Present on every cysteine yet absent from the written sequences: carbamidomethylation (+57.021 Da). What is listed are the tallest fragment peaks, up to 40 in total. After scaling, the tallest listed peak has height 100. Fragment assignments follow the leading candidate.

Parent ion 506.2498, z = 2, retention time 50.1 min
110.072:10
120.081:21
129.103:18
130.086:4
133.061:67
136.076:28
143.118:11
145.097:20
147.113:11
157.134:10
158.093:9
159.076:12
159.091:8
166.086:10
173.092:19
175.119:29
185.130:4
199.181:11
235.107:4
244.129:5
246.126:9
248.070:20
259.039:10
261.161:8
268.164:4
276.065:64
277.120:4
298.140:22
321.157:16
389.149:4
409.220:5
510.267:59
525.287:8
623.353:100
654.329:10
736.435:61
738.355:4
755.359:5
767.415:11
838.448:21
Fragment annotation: 623.353 = y5; 276.065 = b2; 736.435 = y6; 510.267 = y4; 175.119 = y1; 136.076 = immonium Y; 248.070 = a2; 145.097 = int. TA-CO; 173.092 = int. TA; 321.157 = y2-NH3; 158.093 = y1-NH3; 409.220 = y3; 235.107 = int. AY; 389.149 = b3
Rank 1: DCIITAYR (prob. 99%)
Chemical formula: C43H70N12O14S
Calculated mass: 1010.4855 Da
Intensity explained: 58%
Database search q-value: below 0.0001
Residues whose order the peaks leave open: D1-C2, A6-Y7

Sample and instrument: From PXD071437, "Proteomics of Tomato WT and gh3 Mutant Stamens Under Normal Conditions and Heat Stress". Material from Solanum lycopersicum was analysed. Conditions of this sample: strain: Micro-Tom; material: stamens from 10 mm floral buds. Digestion of the proteins employed trypsin. Mass spectrometer used: Q Exactive.